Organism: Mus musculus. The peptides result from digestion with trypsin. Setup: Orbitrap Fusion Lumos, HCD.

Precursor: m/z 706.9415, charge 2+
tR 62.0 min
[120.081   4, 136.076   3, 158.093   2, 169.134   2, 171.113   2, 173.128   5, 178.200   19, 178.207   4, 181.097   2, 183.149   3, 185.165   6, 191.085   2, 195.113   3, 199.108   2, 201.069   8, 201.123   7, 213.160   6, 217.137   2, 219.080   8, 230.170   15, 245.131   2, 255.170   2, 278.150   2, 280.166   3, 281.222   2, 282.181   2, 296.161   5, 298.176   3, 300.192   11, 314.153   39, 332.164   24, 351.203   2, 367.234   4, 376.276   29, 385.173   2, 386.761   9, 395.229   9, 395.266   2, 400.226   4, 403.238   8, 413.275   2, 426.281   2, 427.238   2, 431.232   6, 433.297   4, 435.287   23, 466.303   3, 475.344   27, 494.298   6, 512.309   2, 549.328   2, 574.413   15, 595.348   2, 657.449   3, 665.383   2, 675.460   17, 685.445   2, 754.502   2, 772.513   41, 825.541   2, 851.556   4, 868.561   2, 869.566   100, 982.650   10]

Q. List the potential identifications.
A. MSLVLPPTVVK(tmt)
Probability correct: 99%

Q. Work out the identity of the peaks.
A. 171.113 = internal-PT-CO | 173.128 = internal-SL-CO | 181.097 = internal-PT-H2O | 185.165 = internal-LV-CO | 191.085 = a2 | 195.113 = internal-PP | 199.108 = internal-PT | 201.069 = b2-H2O | 201.123 = internal-SL | 213.160 = internal-LV | 219.080 = b2 | 230.170 = whole tag | 278.150 = internal-PPT-H2O | 280.166 = internal-PTV-H2O | 282.181 = internal-SLV-H2O | 296.161 = internal-PPT | 298.176 = internal-PTV | 300.192 = internal-SLV | 314.153 = b3-H2O | 332.164 = b3 | 376.276 = y1 | 386.761 = y5(2+) | 395.229 = internal-PPTV | 403.238 = a4 | 413.275 = internal-SLVL | 426.281 = y6-H2O(2+) | 431.232 = b4 | 435.287 = y6(2+) | 475.344 = y2 | 494.298 = internal-PPTVV | 574.413 = y3 | 657.449 = y4-H2O | 675.460 = y4 | 754.502 = y5-H2O | 772.513 = y5 | 851.556 = y6-H2O | 869.566 = y6 | 982.650 = y7

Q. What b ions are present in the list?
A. b2, b3 and b4.

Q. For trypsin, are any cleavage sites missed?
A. Count: 0.